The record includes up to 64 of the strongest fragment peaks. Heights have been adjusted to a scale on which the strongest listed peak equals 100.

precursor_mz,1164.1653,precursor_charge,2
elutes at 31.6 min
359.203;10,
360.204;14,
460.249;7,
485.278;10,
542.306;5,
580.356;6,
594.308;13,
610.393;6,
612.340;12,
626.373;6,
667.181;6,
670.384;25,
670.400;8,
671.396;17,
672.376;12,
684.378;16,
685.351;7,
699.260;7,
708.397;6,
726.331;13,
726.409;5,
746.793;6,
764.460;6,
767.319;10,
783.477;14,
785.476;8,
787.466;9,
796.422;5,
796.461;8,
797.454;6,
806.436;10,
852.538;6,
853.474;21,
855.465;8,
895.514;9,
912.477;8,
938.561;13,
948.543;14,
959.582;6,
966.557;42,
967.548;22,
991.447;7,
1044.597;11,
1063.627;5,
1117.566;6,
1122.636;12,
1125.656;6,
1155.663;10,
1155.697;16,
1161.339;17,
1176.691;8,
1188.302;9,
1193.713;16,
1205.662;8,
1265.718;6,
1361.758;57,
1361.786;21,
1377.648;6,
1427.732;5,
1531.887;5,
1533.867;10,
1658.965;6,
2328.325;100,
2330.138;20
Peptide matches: {"QILLDAAAGLPAAPLEIPLTPSR": 0.90}
Bonds covered: 9 of 22 | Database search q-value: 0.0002 | Source protein: Peptidase, M20/M25/M40 family (CC_1605, Q9A7W4) | Location: 46-68 | Protein's organism: Caulobacter vibrioides | Observed mass: 2326.316 Da
Assigned peaks:
359.203;10 (y(3)),
360.204;14 (?),
460.249;7 (y(4)),
485.278;10 (?),
542.306;5 (?),
580.356;6 (?),
594.308;13 (?),
610.393;6 (?),
612.340;12 (?),
626.373;6 (?),
667.181;6 (?),
670.384;25 (y(6)),
670.400;8 (?),
671.396;17 (?),
672.376;12 (y(13)-H2O++),
684.378;16 (?),
685.351;7 (?),
699.260;7 (?),
708.397;6 (b(7)-NH3),
726.331;13 (?),
726.409;5 (?),
746.793;6 (?),
764.460;6 (?),
767.319;10 (?),
783.477;14 (y(7)),
785.476;8 (?),
787.466;9 (?),
796.422;5 (?),
796.461;8 (b(8)),
797.454;6 (?),
806.436;10 (?),
852.538;6 (?),
853.474;21 (b(9)),
855.465;8 (?),
895.514;9 (?),
912.477;8 (?),
938.561;13 (a(10)),
948.543;14 (b(10)-H2O),
959.582;6 (?),
966.557;42 (b(10)),
967.548;22 (?),
991.447;7 (?),
1044.597;11 (?),
1063.627;5 (b(11)),
1117.566;6 (?),
1122.636;12 (y(10)),
1125.656;6 (?),
1155.663;10 (prec-NH3++),
1155.697;16 (?),
1161.339;17 (?),
1176.691;8 (?),
1188.302;9 (?),
1193.713;16 (?),
1205.662;8 (?),
1265.718;6 (?),
1361.758;57 (?),
1361.786;21 (y(13)),
1377.648;6 (?),
1427.732;5 (?),
1531.887;5 (y(15)),
1533.867;10 (?),
1658.965;6 (?),
2328.325;100 (?),
2330.138;20 (?)

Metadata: The biological source of the sample is Caulobacter vibrioides. Experimental condition: material: whole cells (total protein fraction). Digestion: trypsin. Acquisition instrument: timsTOF Pro.